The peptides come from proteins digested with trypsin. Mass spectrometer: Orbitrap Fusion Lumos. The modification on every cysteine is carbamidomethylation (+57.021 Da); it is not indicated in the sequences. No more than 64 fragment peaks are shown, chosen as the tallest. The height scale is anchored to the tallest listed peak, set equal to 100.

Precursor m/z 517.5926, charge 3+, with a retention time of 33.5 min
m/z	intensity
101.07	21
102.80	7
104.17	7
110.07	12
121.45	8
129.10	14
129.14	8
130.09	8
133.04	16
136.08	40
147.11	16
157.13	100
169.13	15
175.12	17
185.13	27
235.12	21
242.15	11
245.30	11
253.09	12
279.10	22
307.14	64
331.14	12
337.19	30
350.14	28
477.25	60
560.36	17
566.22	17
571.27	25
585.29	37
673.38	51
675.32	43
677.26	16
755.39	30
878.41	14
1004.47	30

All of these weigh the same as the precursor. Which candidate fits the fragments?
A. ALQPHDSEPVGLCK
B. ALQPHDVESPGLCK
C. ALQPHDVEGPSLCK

Final answer: A, ALQPHDSEPVGLCK. Tally of matched b and y ions: 9 for A, 6 for B and 5 for C.

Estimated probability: 99%
Annotated peaks: 101.07 = Q immonium | 110.07 = H immonium | 129.10 = y_1-H2O | 130.09 = y_1-NH3 | 133.04 = C(cam) immonium | 147.11 = y_1 | 157.13 = a_2 | 185.13 = b_2 | 235.12 = int PH | 253.09 = int HD | 307.14 = y_2 | 331.14 = int GLC | 337.19 = y_6(2+) | 350.14 = int PHD | 477.25 = y_4 | 566.22 = int PHDSE | 571.27 = y_10(2+) | 673.38 = y_6 | 675.32 = y_12-NH3(2+) | 878.41 = b_8 | 1004.47 = y_9